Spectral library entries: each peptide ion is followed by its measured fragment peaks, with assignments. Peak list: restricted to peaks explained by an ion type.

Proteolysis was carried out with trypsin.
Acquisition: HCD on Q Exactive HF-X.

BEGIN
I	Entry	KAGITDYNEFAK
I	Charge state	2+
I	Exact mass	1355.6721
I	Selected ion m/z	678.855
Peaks
101.1091 / 6 <a1>;
102.0567 / 4 <imm E>;
120.0828 / 29 <imm F>;
129.1043 / 100 <y1-H2O>;
130.0884 / 16 <y1-NH3>;
136.0777 / 7 <imm Y>;
143.1203 / 4 <int(GI-CO)>;
147.1149 / 30 <y1>;
171.1153 / 3 <int(GI)>;
182.1317 / 4 <b2-H2O>;
183.1154 / 7 <b2-NH3>;
200.1424 / 20 <b2>;
218.1530 / 24 <y2>;
240.1385 / 4 <b3-NH3>;
242.1539 / 6 <int(AGI)>;
244.0970 / 4 <int(NE)>;
257.1638 / 8 <b3>;
342.2553 / 15 <a4>;
353.2249 / 3 <b4-NH3>;
365.2241 / 16 <y3>;
370.2499 / 21 <b4>;
494.2692 / 5 <y4>;
496.7453 / 6 <b9++>;
586.3281 / 7 <b6>;
669.8456 / 7 <p-H2O++>;
670.3445 / 14 <p-NH3++>;
749.3969 / 4 <b7>;
771.3796 / 15 <y6>;
863.4330 / 6 <b8>;
886.4066 / 13 <y7>;
987.4554 / 40 <y8>;
992.4790 / 18 <b9>;
1100.5410 / 5 <y9>;
1121.5475 / 3 <b10-H2O>;
1139.5498 / 9 <b10>;
1157.5643 / 34 <y10>;
1210.5833 / 9 <b11>;
1228.5999 / 31 <y11>
END
Estimated probability: 99%